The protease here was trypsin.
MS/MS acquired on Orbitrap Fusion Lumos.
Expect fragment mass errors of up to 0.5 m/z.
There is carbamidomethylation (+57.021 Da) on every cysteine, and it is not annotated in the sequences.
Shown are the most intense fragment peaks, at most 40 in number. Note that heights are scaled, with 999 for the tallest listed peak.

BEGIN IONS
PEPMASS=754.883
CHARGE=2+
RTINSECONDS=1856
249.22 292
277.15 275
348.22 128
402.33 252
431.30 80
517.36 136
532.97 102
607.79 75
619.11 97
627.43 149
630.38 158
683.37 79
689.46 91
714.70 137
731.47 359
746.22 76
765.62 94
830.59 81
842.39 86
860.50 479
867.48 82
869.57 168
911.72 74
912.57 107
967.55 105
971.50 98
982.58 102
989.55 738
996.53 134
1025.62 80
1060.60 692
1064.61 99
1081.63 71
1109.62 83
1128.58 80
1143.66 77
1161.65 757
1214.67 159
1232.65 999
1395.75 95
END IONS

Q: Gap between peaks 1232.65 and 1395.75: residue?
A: Between the peaks lies a gap of 163.10, matching tyrosine (Y), for which the residue mass is 163.06.

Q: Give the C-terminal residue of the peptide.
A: R, that is, arginine.

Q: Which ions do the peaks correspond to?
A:
- a2+, 249.22
- b2+, 277.15
- b3+, 348.22
- y4+, 402.33
- b4-H2O+, 431.30
- y5+, 517.36
- y12-H2O++, 607.79
- y6+, 630.38
- y13-H2O++, 689.46
- y7+, 731.47
- p-H2O++, 746.22
- y8+, 860.50
- y9-H2O+, 971.50
- y9+, 989.55
- y10+, 1060.60
- y11-H2O+, 1143.66
- y11+, 1161.65
- y12-H2O+, 1214.67
- y12+, 1232.65
- y13+, 1395.75

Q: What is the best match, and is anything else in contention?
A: LYATAEETLDGAVR 0.99

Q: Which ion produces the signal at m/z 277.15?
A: The identity of the m/z 277.15 peak is b2+: the first 2 residues (LY), charge 1+.

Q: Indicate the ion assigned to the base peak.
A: At m/z 1232.65 the ion is y12+, which denotes the last 12 residues (ATAEETLDGAVR), charge 1+.